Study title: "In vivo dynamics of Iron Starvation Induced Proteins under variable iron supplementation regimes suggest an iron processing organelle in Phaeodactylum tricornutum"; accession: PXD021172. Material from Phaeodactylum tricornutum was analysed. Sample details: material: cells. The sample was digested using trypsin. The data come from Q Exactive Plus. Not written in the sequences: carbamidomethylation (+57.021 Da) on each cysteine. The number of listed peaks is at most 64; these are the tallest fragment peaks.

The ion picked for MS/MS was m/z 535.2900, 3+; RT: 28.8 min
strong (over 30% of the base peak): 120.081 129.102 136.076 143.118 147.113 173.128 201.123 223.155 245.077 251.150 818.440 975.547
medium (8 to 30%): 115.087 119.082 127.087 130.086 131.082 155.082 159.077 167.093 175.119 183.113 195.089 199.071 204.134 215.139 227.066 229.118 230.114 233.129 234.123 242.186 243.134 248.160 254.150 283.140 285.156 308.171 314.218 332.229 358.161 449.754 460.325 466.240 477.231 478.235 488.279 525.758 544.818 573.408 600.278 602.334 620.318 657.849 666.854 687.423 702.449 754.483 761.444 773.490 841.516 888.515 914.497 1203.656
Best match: ASIEDLSDAELKGKK
Estimated confidence: 99%
Mods: none | Calculated mass: 1602.8465 Da | Precursor error: +1.1 ppm | From protein: Phosphoglycerate kinase (PGK1, Q9M7P7) | Species: Phaeodactylum tricornutum
Peak assignments: 129.102 -> y1-H2O, 130.086 -> y1-NH3, 131.082 -> a2, 147.113 -> y1, 159.077 -> b2, 254.150 -> b3-H2O, 314.218 -> y3-H2O, 332.229 -> y3, 358.161 -> int. IED, 460.325 -> y4, 488.279 -> y9^2, 544.818 -> y10^2, 573.408 -> y5, 602.334 -> y11^2, 657.849 -> y12-H2O^2, 666.854 -> y12^2, 702.449 -> y6, 773.490 -> y7, 888.515 -> y8, 975.547 -> y9, 1203.656 -> y11